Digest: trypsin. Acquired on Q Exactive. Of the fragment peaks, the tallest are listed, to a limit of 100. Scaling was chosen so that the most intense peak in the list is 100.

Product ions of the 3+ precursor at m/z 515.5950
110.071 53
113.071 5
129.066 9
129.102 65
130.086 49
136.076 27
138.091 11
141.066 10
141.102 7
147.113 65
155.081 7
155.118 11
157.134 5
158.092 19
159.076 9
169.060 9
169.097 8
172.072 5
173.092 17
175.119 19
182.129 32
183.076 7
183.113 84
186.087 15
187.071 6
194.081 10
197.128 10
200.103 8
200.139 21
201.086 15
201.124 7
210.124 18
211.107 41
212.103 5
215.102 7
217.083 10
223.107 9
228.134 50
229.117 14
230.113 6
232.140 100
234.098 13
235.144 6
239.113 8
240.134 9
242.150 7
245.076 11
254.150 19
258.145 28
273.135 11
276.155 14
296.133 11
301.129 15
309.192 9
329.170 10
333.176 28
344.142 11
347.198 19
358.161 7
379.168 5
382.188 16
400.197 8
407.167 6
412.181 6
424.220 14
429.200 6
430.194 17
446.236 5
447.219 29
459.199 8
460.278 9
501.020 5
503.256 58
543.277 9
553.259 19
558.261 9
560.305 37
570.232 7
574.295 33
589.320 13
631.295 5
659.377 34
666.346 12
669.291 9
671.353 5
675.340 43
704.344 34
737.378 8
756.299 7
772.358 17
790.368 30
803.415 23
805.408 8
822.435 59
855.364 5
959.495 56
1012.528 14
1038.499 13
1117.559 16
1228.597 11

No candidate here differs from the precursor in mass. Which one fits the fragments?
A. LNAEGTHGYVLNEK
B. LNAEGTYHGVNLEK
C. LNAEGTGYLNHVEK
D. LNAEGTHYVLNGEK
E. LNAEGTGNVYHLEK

Choice D, LNAEGTHYVLNGEK.

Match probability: 99%
Interpreted peaks: 147.113 [y1 +K], 276.155 [y2 +E], 333.176 [y3 +G], 447.219 [y4 +N], 560.305 [y5 +L], 659.377 [y6 +V], 822.435 [y7 +Y], 959.495 [y8 +H], 1117.559 [y10 +GT], 228.134 [b2 +LN], 129.102 [y1-H2O], 130.086 [y1-NH3], 258.145 [y2-H2O], 430.194 [y4-NH3], 543.277 [y5-NH3], 805.408 [y7-NH3], 1228.597 [y11-H2O], 210.124 [b2-H2O], 211.107 [b2-NH3], 200.139 [a2], 296.133 [internal GTH], 400.197 [internal HYV], 459.199 [internal GTHY], 110.071 [immonium H], 136.076 [immonium Y]